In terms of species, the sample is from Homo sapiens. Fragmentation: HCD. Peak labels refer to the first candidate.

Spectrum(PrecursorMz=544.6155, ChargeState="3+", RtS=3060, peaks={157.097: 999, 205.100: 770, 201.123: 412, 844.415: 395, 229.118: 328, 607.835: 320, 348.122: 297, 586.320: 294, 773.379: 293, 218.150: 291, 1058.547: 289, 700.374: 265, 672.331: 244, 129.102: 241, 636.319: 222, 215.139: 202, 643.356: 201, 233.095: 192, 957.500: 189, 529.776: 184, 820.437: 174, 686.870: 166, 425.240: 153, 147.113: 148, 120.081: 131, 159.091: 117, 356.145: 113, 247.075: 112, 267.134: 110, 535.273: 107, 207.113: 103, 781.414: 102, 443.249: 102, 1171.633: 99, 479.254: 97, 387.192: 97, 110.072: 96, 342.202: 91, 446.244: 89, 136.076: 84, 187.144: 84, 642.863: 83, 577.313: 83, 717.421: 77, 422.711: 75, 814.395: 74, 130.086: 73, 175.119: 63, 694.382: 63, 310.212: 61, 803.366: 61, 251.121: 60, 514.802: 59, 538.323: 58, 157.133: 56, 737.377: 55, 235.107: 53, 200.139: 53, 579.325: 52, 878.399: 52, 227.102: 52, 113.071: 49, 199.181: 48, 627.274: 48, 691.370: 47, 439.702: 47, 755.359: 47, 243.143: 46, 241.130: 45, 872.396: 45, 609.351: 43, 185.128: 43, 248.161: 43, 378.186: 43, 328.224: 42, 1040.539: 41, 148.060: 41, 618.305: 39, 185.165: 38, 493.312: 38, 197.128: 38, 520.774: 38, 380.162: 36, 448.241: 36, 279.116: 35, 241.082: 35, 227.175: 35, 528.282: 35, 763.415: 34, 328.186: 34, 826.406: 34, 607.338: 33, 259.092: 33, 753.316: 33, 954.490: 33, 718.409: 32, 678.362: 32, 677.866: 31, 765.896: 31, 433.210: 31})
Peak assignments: y(1) 147.11 | y(2) 218.15 | y(4) 448.24 | y(5) 535.27 | y(6) 636.32 | y(7) 773.38 | y(7)(2+) 387.19 | y(8) 844.42 | y(8)(2+) 422.71 | y(9) 957.50 | y(9)(2+) 479.25 | y(10) 1058.55 | y(10)(2+) 529.78 | y(11) 1171.63 | y(11)(2+) 586.32 | y(12)(2+) 642.86 | y(13)(2+) 700.37 | y(14)(2+) 765.90 | b(2) 233.10 | b(3) 348.12 | y(1)-H2O 129.10 | y(1)-NH3 130.09 | y(2)-H2O 200.14 | y(2)-NH3 201.12 | y(6)-H2O 618.31 | y(7)-H2O(2+) 378.19 | y(8)-H2O 826.41 | y(10)-H2O 1040.54 | y(10)-H2O(2+) 520.77 | y(11)-H2O(2+) 577.31 | y(13)-H2O(2+) 691.37 | a(2) 205.10 | LA-CO internal 157.13 | LA internal 185.13 | LT-CO internal 187.14 | LT-H2O internal 197.13 | IL-CO internal 199.18 | LT internal 215.14 | IL internal 227.18 | DI internal 229.12 | MD internal 247.08 | ILT-H2O internal 310.21 | ILT internal 328.22 | DIL internal 342.20 | DILT internal 443.25 | imm. H 110.07
Leading candidate: TMDILTLAHTSTEAK (very high, 99%)
Modifications: none | Monoisotopic mass: 1630.8236 Da | Precursor mass error: +0.6 ppm | Intensity explained: 59% | Cleavages seen: 13 of 14 | Species: Homo sapiens | Observed mass: 1630.825 Da | Order taken from the database: T12-E13